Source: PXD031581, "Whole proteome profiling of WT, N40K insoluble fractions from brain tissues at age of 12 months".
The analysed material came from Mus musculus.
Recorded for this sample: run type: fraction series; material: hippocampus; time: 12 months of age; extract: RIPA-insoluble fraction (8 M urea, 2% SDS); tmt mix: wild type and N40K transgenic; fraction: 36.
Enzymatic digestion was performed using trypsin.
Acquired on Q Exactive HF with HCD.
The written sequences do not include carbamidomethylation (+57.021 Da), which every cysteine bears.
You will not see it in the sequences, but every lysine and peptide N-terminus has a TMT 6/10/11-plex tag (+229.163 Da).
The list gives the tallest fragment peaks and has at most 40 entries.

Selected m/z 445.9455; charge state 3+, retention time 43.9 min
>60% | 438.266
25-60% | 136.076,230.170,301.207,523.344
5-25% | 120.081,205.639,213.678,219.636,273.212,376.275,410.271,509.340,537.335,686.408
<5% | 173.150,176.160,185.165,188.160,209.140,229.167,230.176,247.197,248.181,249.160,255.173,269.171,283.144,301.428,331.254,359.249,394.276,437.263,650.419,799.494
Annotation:
b2+: 438.266
b1+: 301.207
Y immonium: 136.076
y2+: 523.344
cleaved tag: 230.170
y1+: 376.275
a2+: 410.271
b3+: 537.335
y3+: 686.408
a1+: 273.212
a3+: 509.340
F immonium: 120.081
b2++: 219.636
b4+: 650.419
y4+: 799.494
b3++: 269.171
y1-NH3+: 359.249
First choice: AHVLYFK
Estimated probability: 99%
Mods: only the fixed ones | Formula: C60[13C]8H104N12[15N]2O13 | Theoretical neutral mass: 1334.8116 Da | Error: +2.3 ppm | Bond coverage: 6 of 6